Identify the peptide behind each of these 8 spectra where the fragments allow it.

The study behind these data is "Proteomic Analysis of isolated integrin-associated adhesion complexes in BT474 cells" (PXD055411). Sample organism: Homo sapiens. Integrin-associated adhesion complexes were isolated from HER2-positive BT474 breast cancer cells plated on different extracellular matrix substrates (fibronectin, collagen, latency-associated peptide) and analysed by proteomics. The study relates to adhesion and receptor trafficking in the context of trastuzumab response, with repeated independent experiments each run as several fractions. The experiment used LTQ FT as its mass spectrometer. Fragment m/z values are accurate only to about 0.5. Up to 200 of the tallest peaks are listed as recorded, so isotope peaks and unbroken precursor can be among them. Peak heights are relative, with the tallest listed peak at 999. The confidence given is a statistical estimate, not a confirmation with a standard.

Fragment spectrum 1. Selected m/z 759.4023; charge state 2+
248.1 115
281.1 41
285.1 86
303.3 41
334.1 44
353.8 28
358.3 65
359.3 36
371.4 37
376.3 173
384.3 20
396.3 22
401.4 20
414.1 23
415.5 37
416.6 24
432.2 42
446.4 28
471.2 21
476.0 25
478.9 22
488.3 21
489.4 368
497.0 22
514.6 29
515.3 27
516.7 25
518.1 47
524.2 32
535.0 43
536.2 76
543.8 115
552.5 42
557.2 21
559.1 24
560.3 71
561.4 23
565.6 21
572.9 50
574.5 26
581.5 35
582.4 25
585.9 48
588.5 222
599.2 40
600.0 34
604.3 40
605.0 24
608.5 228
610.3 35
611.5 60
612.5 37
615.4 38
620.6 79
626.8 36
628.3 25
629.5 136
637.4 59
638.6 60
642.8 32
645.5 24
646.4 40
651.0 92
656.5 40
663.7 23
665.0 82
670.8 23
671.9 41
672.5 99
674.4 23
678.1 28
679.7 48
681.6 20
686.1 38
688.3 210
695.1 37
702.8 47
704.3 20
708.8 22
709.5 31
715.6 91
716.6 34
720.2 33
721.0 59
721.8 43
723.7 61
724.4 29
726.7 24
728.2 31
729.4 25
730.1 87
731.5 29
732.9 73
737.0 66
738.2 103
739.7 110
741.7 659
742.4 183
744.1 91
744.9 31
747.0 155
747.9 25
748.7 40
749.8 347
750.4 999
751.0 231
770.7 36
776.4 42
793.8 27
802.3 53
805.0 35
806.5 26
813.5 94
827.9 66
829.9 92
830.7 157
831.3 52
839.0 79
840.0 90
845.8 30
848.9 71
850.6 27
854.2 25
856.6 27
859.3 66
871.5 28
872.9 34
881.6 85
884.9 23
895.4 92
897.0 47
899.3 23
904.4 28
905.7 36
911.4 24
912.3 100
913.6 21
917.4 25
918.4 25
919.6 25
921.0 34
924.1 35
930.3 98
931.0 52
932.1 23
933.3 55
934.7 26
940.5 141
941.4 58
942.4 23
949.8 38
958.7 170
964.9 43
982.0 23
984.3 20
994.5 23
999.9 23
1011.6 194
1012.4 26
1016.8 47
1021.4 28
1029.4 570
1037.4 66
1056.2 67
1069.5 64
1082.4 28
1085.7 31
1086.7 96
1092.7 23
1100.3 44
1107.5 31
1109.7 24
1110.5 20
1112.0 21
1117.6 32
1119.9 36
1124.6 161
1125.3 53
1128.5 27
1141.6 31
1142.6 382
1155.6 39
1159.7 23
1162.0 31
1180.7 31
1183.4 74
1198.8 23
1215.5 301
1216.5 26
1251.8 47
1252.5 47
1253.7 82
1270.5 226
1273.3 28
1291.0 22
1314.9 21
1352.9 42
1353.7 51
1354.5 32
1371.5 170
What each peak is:
m/z 248.1: y2
m/z 376.3: y3
m/z 489.4: y4
m/z 1029.4: b10
m/z 1142.6: b11
m/z 1270.5: b12
m/z 1371.5: b13
m/z 742.4: b7-H2O
m/z 1011.6: b10-H2O
m/z 1124.6: b11-H2O
m/z 1253.7: b12-NH3
m/z 750.4: parent-H2O++
Proposed peptides:
1. VEEKC[Carbamidomethyl]GGIVGIQTK (prob. 25%)
2. VEEKC[Carbamidomethyl]GGIGVIQTK (prob. 15%)

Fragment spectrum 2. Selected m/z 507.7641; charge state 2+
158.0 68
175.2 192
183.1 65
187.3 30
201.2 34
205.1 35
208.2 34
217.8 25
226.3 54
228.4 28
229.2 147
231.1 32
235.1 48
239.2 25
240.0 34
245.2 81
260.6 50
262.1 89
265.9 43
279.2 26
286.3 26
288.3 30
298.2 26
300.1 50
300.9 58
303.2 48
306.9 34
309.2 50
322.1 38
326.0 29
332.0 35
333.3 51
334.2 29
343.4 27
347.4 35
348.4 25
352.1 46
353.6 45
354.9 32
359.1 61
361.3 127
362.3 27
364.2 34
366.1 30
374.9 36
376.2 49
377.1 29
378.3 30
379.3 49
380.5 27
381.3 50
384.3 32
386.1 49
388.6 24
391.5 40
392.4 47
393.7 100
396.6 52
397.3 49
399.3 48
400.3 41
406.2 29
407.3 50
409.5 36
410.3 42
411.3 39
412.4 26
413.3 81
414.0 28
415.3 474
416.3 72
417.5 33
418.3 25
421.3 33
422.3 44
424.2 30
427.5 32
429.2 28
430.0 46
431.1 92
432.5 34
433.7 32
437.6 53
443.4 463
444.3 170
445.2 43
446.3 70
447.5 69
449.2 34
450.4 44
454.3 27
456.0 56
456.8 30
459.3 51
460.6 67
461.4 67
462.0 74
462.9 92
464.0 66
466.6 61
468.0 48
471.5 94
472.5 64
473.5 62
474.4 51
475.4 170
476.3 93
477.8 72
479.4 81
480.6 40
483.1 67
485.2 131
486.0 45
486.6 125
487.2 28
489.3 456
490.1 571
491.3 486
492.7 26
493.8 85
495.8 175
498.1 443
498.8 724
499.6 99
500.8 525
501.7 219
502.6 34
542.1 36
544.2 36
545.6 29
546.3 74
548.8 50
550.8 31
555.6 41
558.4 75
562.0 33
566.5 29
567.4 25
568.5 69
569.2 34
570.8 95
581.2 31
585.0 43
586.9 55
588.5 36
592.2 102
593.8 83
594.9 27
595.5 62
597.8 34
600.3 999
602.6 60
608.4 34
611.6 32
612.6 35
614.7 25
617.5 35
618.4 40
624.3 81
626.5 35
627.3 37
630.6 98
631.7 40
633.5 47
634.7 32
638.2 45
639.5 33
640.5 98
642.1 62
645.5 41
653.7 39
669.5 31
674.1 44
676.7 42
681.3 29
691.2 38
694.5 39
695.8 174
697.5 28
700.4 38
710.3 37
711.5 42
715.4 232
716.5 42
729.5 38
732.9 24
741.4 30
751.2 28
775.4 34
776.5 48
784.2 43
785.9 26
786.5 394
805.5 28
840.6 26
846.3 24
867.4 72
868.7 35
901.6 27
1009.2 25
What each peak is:
m/z 175.2: y1
m/z 262.1: y2
m/z 715.4: y6
m/z 443.4: y8++
m/z 300.1: b3
m/z 413.3: b4
m/z 245.2: y2-NH3
m/z 498.8: parent-H2O++
m/z 716.5: y6 M+1
Proposed peptides:
1. EGIP[Oxidation]KDPSR (prob. 40%)
2. EGIPKDP[Oxidation]SR (prob. 35%)

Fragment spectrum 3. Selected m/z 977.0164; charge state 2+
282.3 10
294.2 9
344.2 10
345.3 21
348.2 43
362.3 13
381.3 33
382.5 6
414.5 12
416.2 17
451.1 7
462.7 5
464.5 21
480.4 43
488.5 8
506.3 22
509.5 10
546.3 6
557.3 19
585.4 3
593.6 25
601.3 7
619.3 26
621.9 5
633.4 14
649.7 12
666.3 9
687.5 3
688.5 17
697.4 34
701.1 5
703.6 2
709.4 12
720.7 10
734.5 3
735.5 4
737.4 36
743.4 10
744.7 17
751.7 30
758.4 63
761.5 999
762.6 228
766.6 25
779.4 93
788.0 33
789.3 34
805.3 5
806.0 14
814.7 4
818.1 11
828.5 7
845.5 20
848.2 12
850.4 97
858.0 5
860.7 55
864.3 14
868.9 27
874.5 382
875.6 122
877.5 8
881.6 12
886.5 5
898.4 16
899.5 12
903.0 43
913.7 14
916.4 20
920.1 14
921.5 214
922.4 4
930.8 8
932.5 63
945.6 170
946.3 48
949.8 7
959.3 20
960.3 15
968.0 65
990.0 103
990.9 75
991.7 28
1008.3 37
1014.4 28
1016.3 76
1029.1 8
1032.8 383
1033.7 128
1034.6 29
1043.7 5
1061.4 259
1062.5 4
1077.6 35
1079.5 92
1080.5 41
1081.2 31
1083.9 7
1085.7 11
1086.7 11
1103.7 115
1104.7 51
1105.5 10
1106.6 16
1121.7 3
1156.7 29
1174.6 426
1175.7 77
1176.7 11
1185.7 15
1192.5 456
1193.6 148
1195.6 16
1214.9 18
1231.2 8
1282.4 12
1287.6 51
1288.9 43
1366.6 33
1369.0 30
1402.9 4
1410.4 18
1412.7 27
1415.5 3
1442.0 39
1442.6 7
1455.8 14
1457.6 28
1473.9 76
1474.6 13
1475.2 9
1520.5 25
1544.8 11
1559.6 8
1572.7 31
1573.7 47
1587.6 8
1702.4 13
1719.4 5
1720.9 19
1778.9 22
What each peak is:
m/z 381.3: y3
m/z 480.4: y4
m/z 761.5: y7
m/z 874.5: y8
m/z 945.6: y9
m/z 1032.8: y10
m/z 1103.7: y11
m/z 1174.6: y12
m/z 1287.6: y13
m/z 348.2: b3
m/z 779.4: b7
m/z 850.4: b8
m/z 921.5: b9
m/z 1079.5: b11
m/z 1192.5: b12
m/z 1473.9: b15
m/z 1572.7: b16
m/z 1156.7: y12-H2O
m/z 1061.4: b11-H2O
m/z 968.0: parent-H2O++
m/z 762.6: y7 M+1
m/z 875.6: y8 M+1
m/z 922.4: b9 M+1
m/z 1033.7: y10 M+1
m/z 1062.5: b11-H2O M+1
m/z 1080.5: b11 M+1
m/z 1104.7: y11 M+1
m/z 1175.7: y12 M+1
m/z 1193.6: b12 M+1
Proposed peptides:
1. YAIC[Carbamidomethyl]SALAASALPALVMSK[Oxidation] (prob. 99%)
Monoisotopic mass: 1952.0111 Da; Explained intensity: 70%

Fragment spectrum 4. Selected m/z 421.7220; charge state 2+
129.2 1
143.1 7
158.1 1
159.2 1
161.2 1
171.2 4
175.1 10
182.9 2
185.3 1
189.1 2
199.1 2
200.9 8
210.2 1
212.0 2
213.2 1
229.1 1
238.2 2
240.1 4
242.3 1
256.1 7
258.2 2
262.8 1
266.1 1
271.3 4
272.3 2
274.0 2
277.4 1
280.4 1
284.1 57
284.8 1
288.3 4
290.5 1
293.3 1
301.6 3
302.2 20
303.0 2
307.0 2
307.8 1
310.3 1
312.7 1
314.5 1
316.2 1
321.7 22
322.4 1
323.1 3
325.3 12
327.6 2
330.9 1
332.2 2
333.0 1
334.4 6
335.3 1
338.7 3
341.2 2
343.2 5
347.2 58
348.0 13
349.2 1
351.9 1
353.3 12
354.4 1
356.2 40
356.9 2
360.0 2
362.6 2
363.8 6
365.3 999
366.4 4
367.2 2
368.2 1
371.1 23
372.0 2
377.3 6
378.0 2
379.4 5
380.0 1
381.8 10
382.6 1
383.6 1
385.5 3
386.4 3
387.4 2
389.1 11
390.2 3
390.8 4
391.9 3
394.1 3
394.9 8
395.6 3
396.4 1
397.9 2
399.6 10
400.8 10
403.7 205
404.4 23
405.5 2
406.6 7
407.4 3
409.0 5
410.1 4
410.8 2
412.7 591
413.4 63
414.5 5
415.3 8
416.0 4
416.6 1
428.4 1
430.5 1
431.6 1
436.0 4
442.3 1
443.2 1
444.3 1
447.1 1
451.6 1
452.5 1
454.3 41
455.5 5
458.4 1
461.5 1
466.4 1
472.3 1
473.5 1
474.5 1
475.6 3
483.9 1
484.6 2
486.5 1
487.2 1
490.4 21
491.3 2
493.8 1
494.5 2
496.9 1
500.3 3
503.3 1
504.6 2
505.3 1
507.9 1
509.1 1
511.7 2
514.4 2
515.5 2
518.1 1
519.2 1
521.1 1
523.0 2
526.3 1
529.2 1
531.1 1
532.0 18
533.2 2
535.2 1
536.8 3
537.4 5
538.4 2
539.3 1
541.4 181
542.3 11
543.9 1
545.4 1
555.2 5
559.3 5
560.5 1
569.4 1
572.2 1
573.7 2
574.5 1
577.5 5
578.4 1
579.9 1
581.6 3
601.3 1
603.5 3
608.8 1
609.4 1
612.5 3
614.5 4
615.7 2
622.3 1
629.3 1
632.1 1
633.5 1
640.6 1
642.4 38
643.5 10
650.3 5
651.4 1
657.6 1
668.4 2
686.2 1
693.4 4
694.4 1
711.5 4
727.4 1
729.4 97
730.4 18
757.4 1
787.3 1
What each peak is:
m/z 642.4: y6
m/z 321.7: y6++
m/z 729.4: y7
m/z 365.3: y7++
m/z 371.1: b4
m/z 454.3: y4-H2O
m/z 284.1: y5-H2O++
m/z 356.2: y7-H2O++
m/z 412.7: parent-H2O++
m/z 372.0: b4 M+1
m/z 643.5: y6 M+1
m/z 730.4: y7 M+1
Proposed peptides:
1. LSGP[Oxidation]AEPR (prob. 85%)
Monoisotopic mass: 841.4294 Da; Explained intensity: 65%

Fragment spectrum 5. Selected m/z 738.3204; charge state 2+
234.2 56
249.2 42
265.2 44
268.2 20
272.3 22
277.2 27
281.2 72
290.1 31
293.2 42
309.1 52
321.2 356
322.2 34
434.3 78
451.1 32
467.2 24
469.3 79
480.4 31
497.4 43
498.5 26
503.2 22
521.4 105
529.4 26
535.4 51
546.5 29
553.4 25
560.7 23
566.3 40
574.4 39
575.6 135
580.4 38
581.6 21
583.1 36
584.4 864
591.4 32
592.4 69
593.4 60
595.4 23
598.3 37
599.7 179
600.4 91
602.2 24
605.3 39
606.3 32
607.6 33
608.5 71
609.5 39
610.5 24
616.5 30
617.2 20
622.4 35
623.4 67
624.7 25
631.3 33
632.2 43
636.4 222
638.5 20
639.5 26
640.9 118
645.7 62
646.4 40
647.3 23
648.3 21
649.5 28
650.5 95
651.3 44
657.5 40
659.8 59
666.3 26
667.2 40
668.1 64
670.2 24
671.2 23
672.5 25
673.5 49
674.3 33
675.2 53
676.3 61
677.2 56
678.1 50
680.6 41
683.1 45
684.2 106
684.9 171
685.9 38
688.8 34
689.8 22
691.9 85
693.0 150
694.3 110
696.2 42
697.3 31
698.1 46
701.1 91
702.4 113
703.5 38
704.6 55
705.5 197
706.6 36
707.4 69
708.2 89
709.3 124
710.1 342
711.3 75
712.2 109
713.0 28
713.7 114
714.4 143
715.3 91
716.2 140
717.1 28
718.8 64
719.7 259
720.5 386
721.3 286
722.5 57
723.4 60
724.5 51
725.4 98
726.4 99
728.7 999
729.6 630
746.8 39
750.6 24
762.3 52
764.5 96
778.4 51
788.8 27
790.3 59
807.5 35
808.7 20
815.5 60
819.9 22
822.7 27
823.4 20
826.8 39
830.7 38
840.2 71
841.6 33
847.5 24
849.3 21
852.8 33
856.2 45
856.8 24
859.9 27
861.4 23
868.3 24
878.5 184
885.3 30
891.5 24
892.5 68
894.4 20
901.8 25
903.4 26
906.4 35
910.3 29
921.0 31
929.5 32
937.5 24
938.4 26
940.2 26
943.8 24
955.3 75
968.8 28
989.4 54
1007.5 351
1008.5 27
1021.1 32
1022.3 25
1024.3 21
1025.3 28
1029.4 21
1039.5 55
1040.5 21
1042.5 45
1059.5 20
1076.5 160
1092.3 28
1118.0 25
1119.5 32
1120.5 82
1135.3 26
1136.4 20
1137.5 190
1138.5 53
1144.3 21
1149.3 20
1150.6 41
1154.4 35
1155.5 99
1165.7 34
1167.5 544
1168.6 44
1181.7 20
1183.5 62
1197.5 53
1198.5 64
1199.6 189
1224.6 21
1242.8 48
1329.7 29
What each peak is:
m/z 234.2: y2
m/z 521.4: b4
m/z 636.4: b5
m/z 1007.5: b8
m/z 694.3: y6-NH3
m/z 1120.5: y10-H2O
m/z 503.2: b4-H2O
m/z 309.1: a2
m/z 728.7: parent-H2O++
m/z 1008.5: b8 M+1
Proposed peptides:
1. [Acetyl]-M[Oxidation]FSPDQENHPSK isolated at M+1 (prob. 65%)
2. [Acetyl]-MFSP[Oxidation]DQENHPSK isolated at M+1 (prob. 25%)

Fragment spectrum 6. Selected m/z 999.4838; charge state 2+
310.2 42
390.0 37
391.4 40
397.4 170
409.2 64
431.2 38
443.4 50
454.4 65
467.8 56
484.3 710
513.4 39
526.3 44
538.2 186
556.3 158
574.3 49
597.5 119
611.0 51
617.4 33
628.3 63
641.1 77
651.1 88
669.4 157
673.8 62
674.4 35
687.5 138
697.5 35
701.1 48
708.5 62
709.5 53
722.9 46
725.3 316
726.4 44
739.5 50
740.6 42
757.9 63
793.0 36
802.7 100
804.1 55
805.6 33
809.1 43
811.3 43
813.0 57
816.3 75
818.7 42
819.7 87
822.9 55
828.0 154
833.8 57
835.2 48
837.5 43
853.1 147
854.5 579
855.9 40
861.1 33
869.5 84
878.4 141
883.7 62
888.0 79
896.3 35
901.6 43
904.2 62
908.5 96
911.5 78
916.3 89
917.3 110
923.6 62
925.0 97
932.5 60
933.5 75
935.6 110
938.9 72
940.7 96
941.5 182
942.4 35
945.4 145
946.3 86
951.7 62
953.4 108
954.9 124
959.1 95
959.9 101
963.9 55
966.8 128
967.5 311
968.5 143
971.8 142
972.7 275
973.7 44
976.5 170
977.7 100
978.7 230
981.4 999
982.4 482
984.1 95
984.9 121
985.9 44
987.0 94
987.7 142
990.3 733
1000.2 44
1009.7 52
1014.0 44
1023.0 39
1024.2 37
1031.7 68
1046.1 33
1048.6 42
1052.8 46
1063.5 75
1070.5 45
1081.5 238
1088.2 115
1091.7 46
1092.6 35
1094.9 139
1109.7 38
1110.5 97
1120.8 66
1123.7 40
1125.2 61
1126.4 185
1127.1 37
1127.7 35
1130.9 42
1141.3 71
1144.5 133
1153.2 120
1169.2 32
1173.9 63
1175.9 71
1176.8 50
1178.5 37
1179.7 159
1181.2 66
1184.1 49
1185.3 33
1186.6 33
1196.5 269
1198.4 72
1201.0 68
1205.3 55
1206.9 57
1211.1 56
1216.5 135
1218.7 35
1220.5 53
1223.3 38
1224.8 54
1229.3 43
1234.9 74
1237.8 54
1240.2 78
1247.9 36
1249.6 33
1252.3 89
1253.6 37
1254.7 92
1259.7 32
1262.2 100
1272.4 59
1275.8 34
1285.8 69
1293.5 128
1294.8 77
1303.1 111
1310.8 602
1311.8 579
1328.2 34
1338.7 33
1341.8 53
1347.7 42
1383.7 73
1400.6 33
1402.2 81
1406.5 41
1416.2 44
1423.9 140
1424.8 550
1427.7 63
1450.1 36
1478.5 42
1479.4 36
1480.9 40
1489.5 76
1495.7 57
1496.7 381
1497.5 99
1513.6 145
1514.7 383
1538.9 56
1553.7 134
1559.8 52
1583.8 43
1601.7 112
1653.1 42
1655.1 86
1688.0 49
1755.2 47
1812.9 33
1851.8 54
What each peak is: nothing assigned
Proposed peptides: none found

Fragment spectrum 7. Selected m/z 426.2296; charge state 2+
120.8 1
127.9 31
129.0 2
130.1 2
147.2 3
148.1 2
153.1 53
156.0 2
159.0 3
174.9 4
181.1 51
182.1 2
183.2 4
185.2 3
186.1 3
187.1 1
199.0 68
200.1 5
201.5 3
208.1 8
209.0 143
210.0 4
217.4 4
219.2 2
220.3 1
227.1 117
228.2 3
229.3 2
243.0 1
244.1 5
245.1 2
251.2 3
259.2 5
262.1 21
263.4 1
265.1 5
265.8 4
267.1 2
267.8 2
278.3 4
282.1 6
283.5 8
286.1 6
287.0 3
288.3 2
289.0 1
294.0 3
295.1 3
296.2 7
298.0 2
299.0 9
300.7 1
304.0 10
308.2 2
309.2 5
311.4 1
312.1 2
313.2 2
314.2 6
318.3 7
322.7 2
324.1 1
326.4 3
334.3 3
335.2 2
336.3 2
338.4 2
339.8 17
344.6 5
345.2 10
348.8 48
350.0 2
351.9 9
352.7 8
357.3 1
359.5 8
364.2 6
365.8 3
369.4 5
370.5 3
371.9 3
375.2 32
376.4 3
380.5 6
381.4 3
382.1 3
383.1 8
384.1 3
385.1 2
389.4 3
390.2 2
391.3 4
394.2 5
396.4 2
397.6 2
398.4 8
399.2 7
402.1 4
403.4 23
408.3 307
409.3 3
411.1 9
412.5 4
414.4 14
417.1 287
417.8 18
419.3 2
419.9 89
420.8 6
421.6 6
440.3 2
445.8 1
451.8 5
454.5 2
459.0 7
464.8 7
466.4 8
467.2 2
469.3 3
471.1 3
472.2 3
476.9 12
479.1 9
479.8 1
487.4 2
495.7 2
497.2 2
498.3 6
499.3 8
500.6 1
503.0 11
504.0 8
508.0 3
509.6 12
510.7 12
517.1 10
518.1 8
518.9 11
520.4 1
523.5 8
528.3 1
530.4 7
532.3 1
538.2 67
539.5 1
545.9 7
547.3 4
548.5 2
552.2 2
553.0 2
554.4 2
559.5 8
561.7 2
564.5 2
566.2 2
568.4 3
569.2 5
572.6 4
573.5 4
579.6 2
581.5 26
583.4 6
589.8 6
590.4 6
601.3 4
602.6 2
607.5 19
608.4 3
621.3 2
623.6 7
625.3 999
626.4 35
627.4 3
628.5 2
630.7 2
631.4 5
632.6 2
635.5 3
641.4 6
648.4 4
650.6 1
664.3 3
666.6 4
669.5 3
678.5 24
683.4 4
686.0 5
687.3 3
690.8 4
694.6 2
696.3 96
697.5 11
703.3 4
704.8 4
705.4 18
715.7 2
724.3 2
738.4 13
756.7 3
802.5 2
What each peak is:
m/z 262.1: y2
m/z 375.2: y3
m/z 538.2: y4
m/z 625.3: y5
m/z 227.1: b2
m/z 209.0: b2-H2O
m/z 199.0: a2
m/z 417.1: parent-H2O++
m/z 376.4: y3 M+1
m/z 626.4: y5 M+1
Proposed peptides:
1. LP[Oxidation]SYLDK (prob. 50%)
2. IP[Oxidation]SYLDK (prob. 50%)

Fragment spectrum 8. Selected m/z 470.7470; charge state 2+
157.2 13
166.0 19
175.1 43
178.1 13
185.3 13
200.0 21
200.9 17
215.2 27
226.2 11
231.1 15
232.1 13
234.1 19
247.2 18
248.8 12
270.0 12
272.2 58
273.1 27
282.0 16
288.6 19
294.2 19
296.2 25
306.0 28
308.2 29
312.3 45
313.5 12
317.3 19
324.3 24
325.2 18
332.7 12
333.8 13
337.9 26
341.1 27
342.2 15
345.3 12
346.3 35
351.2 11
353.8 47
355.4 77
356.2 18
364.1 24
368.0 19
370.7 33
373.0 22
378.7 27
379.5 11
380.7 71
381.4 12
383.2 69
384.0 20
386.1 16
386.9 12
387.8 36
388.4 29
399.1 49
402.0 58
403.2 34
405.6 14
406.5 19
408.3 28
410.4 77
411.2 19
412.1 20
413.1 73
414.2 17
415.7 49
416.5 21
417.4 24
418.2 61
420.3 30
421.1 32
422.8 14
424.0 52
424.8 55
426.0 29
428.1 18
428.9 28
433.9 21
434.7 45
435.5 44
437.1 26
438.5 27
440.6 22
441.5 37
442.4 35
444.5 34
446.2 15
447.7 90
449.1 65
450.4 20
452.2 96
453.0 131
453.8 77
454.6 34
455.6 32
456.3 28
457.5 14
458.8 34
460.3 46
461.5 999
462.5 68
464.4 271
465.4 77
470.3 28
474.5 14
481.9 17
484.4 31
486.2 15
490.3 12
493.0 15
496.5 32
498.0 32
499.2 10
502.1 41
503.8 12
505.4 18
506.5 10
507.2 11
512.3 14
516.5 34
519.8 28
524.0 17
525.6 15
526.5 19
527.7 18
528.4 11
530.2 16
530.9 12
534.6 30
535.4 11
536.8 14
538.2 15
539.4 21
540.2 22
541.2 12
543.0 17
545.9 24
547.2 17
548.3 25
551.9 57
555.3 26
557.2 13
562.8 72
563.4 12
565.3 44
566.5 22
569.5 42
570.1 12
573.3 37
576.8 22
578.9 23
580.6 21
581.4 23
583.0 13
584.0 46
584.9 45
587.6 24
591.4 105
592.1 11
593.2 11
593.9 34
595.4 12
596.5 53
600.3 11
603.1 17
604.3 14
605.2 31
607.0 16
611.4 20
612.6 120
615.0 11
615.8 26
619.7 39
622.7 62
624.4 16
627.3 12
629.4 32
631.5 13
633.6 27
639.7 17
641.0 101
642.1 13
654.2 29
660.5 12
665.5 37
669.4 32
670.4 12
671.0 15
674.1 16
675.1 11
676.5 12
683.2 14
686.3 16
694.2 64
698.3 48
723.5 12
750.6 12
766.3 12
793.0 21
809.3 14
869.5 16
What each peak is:
m/z 612.6: y6 or b7
m/z 461.5: parent-H2O++
Proposed peptides:
1. AVGTP[Oxidation]GP[Oxidation]GPR (prob. 25%)
2. ELSDIAHR (prob. 20%)
3. AVGTPGP[Oxidation]GP[Oxidation]R (prob. 10%)